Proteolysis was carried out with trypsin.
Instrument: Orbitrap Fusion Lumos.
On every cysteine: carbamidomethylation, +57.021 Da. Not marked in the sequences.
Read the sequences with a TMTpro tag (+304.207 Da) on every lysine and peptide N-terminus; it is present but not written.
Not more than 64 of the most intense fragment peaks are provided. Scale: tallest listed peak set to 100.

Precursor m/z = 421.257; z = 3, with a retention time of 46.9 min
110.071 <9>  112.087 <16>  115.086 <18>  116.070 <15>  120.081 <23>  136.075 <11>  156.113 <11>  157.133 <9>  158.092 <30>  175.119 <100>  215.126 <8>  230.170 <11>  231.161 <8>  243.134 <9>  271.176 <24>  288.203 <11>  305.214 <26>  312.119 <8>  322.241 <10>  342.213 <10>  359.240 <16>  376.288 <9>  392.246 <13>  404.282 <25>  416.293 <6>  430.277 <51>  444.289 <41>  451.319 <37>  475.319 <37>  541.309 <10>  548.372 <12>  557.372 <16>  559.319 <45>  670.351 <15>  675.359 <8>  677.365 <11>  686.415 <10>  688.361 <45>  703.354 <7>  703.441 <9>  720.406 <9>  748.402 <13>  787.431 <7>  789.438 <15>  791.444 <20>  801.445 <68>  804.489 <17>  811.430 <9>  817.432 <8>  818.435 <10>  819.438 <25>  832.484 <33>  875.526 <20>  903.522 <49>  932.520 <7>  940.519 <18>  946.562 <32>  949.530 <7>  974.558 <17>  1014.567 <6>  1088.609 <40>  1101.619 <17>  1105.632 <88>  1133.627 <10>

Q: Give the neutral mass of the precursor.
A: Mass (neutral) 1260.749 Da, computed as (m/z − 1.00728) × 3.

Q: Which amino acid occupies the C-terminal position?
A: Arginine (R)

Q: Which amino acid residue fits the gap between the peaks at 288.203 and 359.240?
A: The gap amounts to 71.037; the matching residue is alanine (A) at residue mass 71.037.

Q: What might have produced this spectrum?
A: RLEEAALR - 0.99

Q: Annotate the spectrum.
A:
175.12 → y1
288.20 → y2
359.24 → y3
430.28 → y4
559.32 → y5
688.36 → y6
801.45 → y7
231.16 → b1(2+)
703.44 → b3
832.48 → b4
903.52 → b5
974.56 → b6
158.09 → y1-NH3
271.18 → y2-NH3
342.21 → y3-NH3
541.31 → y5-H2O
670.35 → y6-H2O
557.37 → b2-NH3
686.42 → b3-NH3
804.49 → a4
875.53 → a5
946.56 → a6
243.13 → LE internal
112.09 → imm. R-NH3
305.21 → cleaved tag